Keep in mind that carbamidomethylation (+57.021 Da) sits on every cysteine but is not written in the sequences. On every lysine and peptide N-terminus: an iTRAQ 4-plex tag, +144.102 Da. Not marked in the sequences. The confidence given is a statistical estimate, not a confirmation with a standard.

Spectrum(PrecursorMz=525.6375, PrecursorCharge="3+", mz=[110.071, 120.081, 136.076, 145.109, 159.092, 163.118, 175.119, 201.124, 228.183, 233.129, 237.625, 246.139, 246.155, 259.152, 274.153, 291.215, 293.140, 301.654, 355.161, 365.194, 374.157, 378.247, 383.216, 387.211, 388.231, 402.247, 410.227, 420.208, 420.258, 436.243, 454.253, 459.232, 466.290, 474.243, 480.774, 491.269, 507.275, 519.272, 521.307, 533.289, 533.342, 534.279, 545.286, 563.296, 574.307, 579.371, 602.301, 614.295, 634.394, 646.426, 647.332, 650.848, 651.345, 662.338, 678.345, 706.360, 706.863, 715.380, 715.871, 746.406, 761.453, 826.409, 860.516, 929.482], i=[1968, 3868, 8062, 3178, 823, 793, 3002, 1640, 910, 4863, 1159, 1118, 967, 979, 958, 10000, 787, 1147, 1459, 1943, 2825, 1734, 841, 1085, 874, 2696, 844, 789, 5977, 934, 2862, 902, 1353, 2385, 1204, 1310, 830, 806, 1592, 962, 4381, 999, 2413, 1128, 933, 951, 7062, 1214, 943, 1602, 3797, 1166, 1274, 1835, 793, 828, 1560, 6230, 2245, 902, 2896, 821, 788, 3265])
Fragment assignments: 145.109 = cleaved tag; 291.215 = y1; 402.247 = y2-H2O; 420.258 = y2; 474.243 = b3; 533.342 = y3; 574.307 = a4; 602.301 = b4; 646.426 = y4; 715.380 = b5; 761.453 = y5; 860.516 = y6; 929.482 = b7
Best match: SNQQLVDIIEK
Posterior probability: 99%
Could also be: none
Mods: only the fixed ones
Intensity explained: 39%
Cleavages seen: 8 of 10
From protein: Proteasome activator complex subunit 3 (Psme3, P61290)
Location: 111-121
Species: Mus musculus

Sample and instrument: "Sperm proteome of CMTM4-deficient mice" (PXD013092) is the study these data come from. organism=Mus musculus. The sample: material: sperm; itraq mix: Cmtm4 knockout and wild type. Protease for the digest: trypsin. What were the spectra measured on? Q Exactive.